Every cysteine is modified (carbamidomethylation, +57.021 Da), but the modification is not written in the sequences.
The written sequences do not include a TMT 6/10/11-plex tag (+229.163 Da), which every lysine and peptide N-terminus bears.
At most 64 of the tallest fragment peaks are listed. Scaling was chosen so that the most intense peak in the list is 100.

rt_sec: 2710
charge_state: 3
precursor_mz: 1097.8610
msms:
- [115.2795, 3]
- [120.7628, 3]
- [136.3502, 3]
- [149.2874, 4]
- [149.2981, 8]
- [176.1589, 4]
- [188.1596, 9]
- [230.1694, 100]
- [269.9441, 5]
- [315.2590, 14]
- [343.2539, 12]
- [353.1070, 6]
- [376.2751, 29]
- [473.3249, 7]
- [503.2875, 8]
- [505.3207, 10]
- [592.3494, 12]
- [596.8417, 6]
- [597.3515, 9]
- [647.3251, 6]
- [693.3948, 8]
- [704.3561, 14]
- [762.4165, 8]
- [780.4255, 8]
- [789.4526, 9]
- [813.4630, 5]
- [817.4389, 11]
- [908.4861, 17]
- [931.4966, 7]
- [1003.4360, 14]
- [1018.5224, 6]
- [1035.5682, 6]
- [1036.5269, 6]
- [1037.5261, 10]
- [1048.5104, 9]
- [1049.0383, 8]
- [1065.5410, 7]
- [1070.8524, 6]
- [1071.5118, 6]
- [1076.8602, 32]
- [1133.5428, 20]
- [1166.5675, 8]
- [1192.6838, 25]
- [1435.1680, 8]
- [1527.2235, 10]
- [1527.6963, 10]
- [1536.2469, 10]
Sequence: ICGSGLNSDMM[Oxidation]ENNKEEGASTSEK (tentative, 50%); ICGSGLNSDM[Oxidation]MENNKEEGASTSEK (tentative, 45%)
Localization is not certain.
Protein: Transcriptional regulator ATRX (Atrx, Q61687) | Residues: 47-70 | Measured neutral mass: 3290.561 Da
Fragment matches (top candidate): {"intact tag": 230.1694, "a1+": 315.2590, "b1+": 343.2539, "y1+": 376.2751, "b2+": 503.2875, "y2+": 505.3207, "y3+": 592.3494, "y4+": 693.3948, "b5+": 704.3561, "y10++": 762.4165, "y5+": 780.4255, "b6+": 817.4389, "y7+": 908.4861, "b7+": 931.4966, "b8+": 1018.5224, "y8+": 1037.5261, "y15-NH3++": 1071.5118, "b9+": 1133.5428, "y9+": 1166.5675}

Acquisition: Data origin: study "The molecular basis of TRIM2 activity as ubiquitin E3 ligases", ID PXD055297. The study covers Homo sapiens and Mus musculus. The sample: method: TMT isobaric labelling, high pH reversed-phase fractionation, nanoLC-MS/MS DDA; fraction: fraction 10. Digestion of the proteins employed trypsin. MS/MS fragmentation: HCD.